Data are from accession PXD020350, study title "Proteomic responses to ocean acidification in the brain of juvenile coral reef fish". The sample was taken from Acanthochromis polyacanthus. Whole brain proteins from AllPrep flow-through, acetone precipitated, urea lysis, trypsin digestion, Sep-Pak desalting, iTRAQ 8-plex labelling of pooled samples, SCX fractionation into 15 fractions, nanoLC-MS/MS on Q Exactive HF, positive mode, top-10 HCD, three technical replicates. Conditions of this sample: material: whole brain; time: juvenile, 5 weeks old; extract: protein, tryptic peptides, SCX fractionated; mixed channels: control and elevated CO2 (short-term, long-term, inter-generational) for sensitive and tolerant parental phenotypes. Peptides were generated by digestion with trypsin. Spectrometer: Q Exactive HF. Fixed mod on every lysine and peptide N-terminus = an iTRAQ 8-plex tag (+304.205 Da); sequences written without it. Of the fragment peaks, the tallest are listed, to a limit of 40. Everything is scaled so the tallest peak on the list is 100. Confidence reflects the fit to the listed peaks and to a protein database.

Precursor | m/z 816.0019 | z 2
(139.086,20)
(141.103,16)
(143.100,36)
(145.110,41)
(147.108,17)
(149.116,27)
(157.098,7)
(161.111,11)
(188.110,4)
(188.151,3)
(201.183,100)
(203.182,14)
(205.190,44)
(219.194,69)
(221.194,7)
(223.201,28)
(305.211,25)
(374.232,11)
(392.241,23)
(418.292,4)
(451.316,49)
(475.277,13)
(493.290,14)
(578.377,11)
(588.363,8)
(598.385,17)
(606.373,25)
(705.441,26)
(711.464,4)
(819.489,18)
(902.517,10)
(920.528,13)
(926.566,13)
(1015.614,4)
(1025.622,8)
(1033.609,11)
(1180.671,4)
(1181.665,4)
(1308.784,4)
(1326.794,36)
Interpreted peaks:
ion	m/z
tag ion	305.21
b(1)	392.24
y(1)	451.32
b(2)-18	475.28
b(2)	493.29
a(3)	578.38
b(3)-18	588.36
y(2)	598.39
b(3)	606.37
b(4)	705.44
y(3)	711.46
b(5)	819.49
b(6)-18	902.52
b(6)	920.53
y(5)	926.57
b(7)-18	1015.61
y(6)	1025.62
b(7)	1033.61
b(8)	1180.67
b(8) 13C	1181.67
Plausible peptides:
- STLVNTLFK	99%
Precursor error: -1.4 ppm; Explained intensity: 38%; Bond coverage: 8 of 8; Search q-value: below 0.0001; Observed mass: 1629.989 Da; Residues whose order the peaks leave open: none